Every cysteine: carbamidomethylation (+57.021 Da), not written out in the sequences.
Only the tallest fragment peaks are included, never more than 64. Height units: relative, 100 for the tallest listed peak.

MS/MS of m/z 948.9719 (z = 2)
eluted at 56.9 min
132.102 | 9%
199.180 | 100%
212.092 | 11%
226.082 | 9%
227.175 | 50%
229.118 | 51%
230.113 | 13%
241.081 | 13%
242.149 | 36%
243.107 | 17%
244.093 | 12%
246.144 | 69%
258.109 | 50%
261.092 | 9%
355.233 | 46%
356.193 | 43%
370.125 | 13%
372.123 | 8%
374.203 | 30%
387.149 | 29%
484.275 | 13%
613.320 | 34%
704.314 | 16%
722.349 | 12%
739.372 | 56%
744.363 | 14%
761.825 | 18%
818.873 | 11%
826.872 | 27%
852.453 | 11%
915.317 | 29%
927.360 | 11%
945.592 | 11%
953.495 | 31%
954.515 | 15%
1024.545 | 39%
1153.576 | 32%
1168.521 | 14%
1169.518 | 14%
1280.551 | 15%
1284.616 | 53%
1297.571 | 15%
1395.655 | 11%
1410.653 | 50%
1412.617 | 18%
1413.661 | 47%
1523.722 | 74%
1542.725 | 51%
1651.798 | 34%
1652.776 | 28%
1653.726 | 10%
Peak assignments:
y1 132.102
y2 246.144
y3 374.203
y6 739.372
y7 852.453
y8 953.495
y9 1024.545
y10 1153.576
y11 1284.616
y12 1413.661
y13 1542.725
b2 227.175
b3 355.233
b4 484.275
b5 613.320
b6 744.363
b12 1410.653
b13 1523.722
b14 1651.798
y2-NH3 229.118
y3-H2O 356.193
y6-NH3 722.349
y12-H2O 1395.655
y14-H2O 1652.776
y14-NH3 1653.726
y14-H2O++ 826.872
a2 199.180
internal QE-CO 230.113
internal LQ 242.149
internal QN 243.107
internal QE 258.109
internal EM 261.092
internal QEE 387.149
Leading candidate: LLQEEMEATLHDIQNI, 0.99
Modifications: none; Monoisotopic mass: 1895.9299 Da; Cleavages seen: 13 of 15; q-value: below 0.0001; From protein: Tropomyosin (NEZAVI_LOCUS12627, A0A9P0MT85); Residues: 269-284; Species: Nezara viridula; Observed mass: 1895.929 Da; Residues whose order the peaks leave open: H11-D12

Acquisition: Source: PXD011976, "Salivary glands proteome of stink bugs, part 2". Organism: Nezara viridula. Salivary gland proteomes of two phytophagous stink bugs, the invasive brown marmorated stink bug and the native southern green stink bug, were characterised by LC-MS/MS to compare salivary protein functions relevant to plant-insect interactions. This part of the dataset holds the southern green stink bug sample. Conditions of this sample: material: salivary glands; sex and stage: mature female; extract: soluble protein extract, trypsin digest. Proteolysis: trypsin. These spectra were measured on Q Exactive Plus.